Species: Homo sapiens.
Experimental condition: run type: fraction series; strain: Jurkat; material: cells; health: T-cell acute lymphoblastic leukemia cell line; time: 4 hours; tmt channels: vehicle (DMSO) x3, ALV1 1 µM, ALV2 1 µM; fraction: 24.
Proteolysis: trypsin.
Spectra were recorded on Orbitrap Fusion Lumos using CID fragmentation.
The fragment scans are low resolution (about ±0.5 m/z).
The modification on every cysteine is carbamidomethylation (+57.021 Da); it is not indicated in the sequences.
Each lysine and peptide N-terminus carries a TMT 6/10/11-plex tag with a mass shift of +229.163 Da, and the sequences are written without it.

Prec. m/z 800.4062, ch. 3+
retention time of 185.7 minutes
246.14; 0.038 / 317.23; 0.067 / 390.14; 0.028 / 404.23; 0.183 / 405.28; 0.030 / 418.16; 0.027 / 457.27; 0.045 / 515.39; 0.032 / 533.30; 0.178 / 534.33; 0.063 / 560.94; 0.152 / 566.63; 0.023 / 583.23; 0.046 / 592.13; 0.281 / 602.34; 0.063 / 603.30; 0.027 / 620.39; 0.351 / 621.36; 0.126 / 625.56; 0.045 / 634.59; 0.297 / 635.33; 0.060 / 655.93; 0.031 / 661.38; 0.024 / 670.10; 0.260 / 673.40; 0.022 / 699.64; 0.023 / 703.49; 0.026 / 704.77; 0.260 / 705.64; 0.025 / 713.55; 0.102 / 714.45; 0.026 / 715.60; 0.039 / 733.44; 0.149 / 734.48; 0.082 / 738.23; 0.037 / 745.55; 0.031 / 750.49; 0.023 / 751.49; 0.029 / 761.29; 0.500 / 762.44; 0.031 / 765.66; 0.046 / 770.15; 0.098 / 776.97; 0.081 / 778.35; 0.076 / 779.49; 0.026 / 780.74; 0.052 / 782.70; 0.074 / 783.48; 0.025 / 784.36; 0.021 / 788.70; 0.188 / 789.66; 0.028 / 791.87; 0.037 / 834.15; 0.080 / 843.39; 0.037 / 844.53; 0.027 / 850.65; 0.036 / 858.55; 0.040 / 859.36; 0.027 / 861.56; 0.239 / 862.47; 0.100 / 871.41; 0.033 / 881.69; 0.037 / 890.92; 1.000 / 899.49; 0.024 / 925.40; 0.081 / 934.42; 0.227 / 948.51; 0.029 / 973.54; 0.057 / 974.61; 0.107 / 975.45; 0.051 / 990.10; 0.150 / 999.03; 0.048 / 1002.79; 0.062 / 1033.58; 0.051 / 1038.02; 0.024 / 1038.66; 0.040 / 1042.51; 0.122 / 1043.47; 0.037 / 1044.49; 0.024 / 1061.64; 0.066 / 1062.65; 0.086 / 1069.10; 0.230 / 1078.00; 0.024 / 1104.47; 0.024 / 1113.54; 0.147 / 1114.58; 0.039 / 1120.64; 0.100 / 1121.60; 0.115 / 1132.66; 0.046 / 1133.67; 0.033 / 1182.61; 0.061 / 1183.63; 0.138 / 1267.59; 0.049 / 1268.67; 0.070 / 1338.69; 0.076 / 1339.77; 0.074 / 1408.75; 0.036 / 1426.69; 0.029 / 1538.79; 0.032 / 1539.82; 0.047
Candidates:
- NISENADFFASLQLSESAAR | 99%
Monoisotopic mass: 2398.1968 Da; Precursor mass error: +0.0 ppm; Intensity explained: 60%; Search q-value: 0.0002; Source protein: WD repeat-containing protein 76 (WDR76, Q9H967); Protein positions: 169-188; Measured neutral mass: 2398.197 Da
Ion assignments:
y2: 246.14
y3: 317.23
y4: 404.23
y4 M+1: 405.28
y5-H2O: 515.39
y5: 533.30
y5 M+1: 534.33
b8 2+: 560.94
y6-H2O: 602.34
y6: 620.39
y6 M+1: 621.36
b9 2+: 634.59
b10 2+: 670.10
b4: 673.40
b11 2+: 713.55
y7: 733.44
y7 M+1: 734.48
b12-H2O 2+: 761.29
b12 2+: 770.15
b6: 858.55
b6 M+1: 859.36
y8: 861.56
y8 M+1: 862.47
b14 2+: 890.92
b15 2+: 934.42
b7: 973.54
y9: 974.61
y9 M+1: 975.45
b17 2+: 1042.51
y10: 1061.64
b19 2+: 1113.54
b8: 1120.64
y11: 1132.66
y11 M+1: 1133.67
b9: 1267.59
b10: 1338.69
b10 M+1: 1339.77
b12: 1538.79